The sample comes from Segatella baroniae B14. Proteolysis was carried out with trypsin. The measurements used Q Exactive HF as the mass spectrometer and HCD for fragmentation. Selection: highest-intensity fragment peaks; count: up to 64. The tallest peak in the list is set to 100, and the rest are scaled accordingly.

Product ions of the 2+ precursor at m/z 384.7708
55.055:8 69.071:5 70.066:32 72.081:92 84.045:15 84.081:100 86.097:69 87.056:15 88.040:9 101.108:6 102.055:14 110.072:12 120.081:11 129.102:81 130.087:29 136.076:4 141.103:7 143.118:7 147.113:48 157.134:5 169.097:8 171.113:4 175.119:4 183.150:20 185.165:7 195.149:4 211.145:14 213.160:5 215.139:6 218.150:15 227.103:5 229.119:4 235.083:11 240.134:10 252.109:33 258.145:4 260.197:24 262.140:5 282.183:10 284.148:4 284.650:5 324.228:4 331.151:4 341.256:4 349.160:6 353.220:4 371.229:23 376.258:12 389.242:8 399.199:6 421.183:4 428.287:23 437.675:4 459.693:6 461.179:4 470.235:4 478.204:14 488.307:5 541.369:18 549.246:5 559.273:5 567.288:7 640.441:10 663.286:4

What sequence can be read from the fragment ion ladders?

The 2+ precursor at m/z 384.7708 corresponds to a neutral mass of 767.527 Da.

y ladder, read from the C-terminal end, beginning with water plus a proton (19.018):
y1 147.113: +128.095 = K
y2 218.150: +71.037 = A
y4 428.287: +210.137 = perhaps L/I + P (order unknown)
y5 541.369: +113.082 = L/I
y6 640.441: +99.072 = V
The last y ion falls 128.09 short of MH+, which corresponds to K

Sequence with mass gaps: KVL[210.137 Da]AK. L = Leu or Ile.

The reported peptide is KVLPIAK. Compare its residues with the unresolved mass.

210.137 = PI (calculated 210.137)
Its calculated mass is 767.527 Da, and the precursor gives 767.527.

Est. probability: 0.99
Peak labels: 70.066 = immonium P, 72.081 = immonium V, 84.081 = immonium K-NH3, 86.097 = immonium L/I, 101.108 = a1+, 129.102 = y1-H2O+, 130.087 = y1-NH3+, 147.113 = y1+, 211.145 = b2-NH3+, 218.150 = y2+, 282.183 = internal PIA, 324.228 = b3-NH3+, 341.256 = b3+, 376.258 = parent-NH3++, 428.287 = y4+, 541.369 = y5+, 640.441 = y6+
Further peaks fit a co-eluting peptide: NHPEANVEIK [z=3] - 252.109 = b2+, 260.197 = y2+, 349.160 = b3+, 389.242 = y3+, 478.204 = b4+, 488.307 = y4+, 549.246 = b5+, 663.286 = b6+